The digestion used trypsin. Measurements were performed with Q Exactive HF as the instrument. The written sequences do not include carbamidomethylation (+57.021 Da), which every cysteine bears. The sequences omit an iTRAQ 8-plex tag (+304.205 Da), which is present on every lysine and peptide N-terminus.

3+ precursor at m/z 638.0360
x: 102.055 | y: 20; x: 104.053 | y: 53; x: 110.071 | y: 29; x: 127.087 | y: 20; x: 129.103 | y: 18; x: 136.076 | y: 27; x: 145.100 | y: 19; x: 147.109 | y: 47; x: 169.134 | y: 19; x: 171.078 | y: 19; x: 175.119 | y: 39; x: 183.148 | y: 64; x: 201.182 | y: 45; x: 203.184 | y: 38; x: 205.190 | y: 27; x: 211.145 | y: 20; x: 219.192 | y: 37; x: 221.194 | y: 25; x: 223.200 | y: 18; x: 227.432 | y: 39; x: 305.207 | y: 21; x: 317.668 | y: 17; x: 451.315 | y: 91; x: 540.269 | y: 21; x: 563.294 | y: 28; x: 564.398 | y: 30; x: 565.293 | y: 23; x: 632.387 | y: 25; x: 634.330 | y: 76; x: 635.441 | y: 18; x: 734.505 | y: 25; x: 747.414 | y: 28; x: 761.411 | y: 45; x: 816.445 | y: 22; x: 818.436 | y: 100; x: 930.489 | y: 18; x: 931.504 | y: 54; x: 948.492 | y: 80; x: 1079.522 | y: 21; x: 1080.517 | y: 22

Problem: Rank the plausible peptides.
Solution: EEAISNMVVALK
ID confidence: 99%
Other contenders: none

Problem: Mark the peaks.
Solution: [(451.315, "y1"), (948.492, "b6"), (634.330, "b3"), (104.053, "imm(M)"), (564.398, "y2"), (747.414, "b4"), (563.294, "b2"), (734.505, "y4"), (1080.517, "b7 iso1"), (1079.522, "b7"), (102.055, "imm(E)"), (635.441, "y3")]

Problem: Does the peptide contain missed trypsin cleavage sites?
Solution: It has none.